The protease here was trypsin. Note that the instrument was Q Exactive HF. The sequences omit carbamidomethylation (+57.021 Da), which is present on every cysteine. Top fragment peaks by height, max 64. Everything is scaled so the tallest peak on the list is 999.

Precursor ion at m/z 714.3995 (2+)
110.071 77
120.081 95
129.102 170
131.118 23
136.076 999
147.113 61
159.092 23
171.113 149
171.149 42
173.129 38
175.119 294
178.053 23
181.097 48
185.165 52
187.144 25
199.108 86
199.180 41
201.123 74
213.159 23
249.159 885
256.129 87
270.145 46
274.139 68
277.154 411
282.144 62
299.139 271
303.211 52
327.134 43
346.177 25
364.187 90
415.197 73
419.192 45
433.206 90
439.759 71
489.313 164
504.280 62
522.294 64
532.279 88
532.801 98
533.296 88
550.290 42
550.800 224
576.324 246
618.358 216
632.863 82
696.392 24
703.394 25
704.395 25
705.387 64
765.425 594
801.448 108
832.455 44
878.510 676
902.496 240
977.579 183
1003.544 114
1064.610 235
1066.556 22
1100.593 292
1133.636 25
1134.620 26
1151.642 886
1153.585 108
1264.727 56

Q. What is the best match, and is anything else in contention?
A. YLSSVLFESVKR
Confidence: very high, 99%

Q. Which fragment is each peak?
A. 120.081 imm(F), 136.076 imm(Y), 173.129 internal LS-CO, 175.119 y1, 185.165 internal VL-CO, 201.123 internal LS, 213.159 internal VL, 249.159 a2, 256.129 internal SSV-H2O, 274.139 internal SSV, 277.154 b2, 303.211 y2, 346.177 b3-H2O, 364.187 b3, 433.206 b4-H2O, 439.759 y7++, 489.313 y4, 522.294 a5, 532.279 b5-H2O, 550.290 b5, 576.324 y10++, 618.358 y5, 632.863 y11++, 705.387 prec-H2O++, 765.425 y6, 878.510 y7, 977.579 y8, 1064.610 y9, 1133.636 y10-H2O, 1134.620 y10-NH3, 1151.642 y10, 1264.727 y11
Another precursor seems to contribute: YYPTTSPLSLER, charge 2, m/z 713.86; its peaks: 327.134 b2, 504.280 y4, 801.448 y7, 902.496 y8, 1003.544 y9, 1100.593 y10